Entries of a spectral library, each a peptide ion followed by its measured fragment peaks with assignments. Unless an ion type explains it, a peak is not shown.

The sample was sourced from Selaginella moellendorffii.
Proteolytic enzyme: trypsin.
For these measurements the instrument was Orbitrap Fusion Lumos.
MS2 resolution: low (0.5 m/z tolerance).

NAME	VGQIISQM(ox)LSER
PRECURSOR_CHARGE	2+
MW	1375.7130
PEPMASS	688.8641
#M/Z  Abundance  ion
257.26  13  a(3)
285.22  10  b(3)
391.37  15  y(3)
511.49  18  b(5)
598.59  10  b(6)
651.40  19  y(5)
680.19  76  precursor-H2O²⁺
779.61  22  y(6)
866.57  100  y(7)
867.57  23  y(7) M+1
979.69  66  y(8)
980.76  17  y(8) M+1
986.75  10  b(9)
1092.83  22  y(9)
Assignment confidence: 0.99

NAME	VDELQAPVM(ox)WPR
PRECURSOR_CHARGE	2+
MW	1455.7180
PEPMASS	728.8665
#M/Z  Abundance  ion
272.23  3  y(2)
344.17  4  b(3)
457.33  7  b(4)
458.36  9  y(3)
557.50  9  a(5) or y(9)²⁺
567.34  3  b(5)-H2O
568.33  5  b(5)-NH3
585.45  17  b(5)
586.50  3  b(5) M+1
605.45  5  y(4)
638.47  7  b(6)-H2O
656.49  37  b(6)
657.46  9  b(6) M+1
704.52  3  y(5)
720.19  15  precursor-H2O²⁺
801.60  100  y(6)
802.62  35  y(6) M+1
852.69  3  b(8)
853.85  2  b(8) M+1
872.66  60  y(7)
873.65  22  y(7) M+1
999.70  8  b(9)
1000.81  33  y(8)
1001.78  9  y(8) M+1
1113.94  4  y(9)
1114.88  3  y(9) M+1
1185.83  7  b(10)
1186.78  5  b(10) M+1
Assignment confidence: 0.99